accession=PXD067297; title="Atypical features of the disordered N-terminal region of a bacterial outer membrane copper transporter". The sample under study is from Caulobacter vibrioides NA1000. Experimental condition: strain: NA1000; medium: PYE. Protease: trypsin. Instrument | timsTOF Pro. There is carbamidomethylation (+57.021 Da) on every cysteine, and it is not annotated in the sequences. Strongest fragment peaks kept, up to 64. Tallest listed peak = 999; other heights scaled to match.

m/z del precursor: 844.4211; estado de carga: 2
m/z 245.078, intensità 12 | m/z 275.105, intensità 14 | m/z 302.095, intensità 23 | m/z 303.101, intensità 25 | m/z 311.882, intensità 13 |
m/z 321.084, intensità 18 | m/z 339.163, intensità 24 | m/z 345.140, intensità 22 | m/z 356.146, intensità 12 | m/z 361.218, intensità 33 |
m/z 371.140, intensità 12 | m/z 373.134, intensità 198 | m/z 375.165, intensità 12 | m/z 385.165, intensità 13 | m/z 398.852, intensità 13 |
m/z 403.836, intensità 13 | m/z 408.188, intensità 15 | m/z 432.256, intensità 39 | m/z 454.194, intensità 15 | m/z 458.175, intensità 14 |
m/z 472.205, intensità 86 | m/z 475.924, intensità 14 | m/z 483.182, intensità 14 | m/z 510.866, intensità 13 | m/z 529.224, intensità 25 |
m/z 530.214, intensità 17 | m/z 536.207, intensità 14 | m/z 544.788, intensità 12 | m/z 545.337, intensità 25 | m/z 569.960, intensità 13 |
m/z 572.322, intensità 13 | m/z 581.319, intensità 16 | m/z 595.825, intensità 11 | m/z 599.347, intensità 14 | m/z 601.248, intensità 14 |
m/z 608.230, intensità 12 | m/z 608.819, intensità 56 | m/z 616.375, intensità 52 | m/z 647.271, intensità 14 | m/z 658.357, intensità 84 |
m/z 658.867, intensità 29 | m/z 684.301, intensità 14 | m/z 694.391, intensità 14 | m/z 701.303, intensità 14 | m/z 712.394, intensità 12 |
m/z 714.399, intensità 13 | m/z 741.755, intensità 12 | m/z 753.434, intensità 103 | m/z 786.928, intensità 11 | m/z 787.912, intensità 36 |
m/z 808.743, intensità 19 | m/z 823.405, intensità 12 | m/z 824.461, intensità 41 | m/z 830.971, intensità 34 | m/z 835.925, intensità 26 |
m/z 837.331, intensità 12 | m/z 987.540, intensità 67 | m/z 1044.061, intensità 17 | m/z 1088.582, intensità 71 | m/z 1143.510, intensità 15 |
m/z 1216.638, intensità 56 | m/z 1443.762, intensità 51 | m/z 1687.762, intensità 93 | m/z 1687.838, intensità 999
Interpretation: DEGAVGATYAHAIAVSR
Probability correct: 99%
Other possibilities: none
Mods: none | Formula: C72H114N22O25 | Error: -2.9 ppm | Share of listed intensity explained: 75% | Source protein: Glycosyltransferase family 99 protein WbsX (CCNA_00669, A0A0H3C4C1) | Observed mass: 1686.828 Da | Order not fixed by the main ion series: D1-E2, V15-R17
Assignments:
245.078  b2
302.095  b3
345.140  a4
361.218  y3
373.134  b4
432.256  y4
454.194  b5-H2O
472.205  b5
529.224  b6
544.788  y10^2
545.337  y5
599.347  y6-NH3
608.819  y12^2
616.375  y6
658.357  y13^2
701.303  b8
753.434  y7
824.461  y8
987.540  y9
1088.582  y10
1143.510  b12
1216.638  y12
1443.762  y15
1687.838  precursor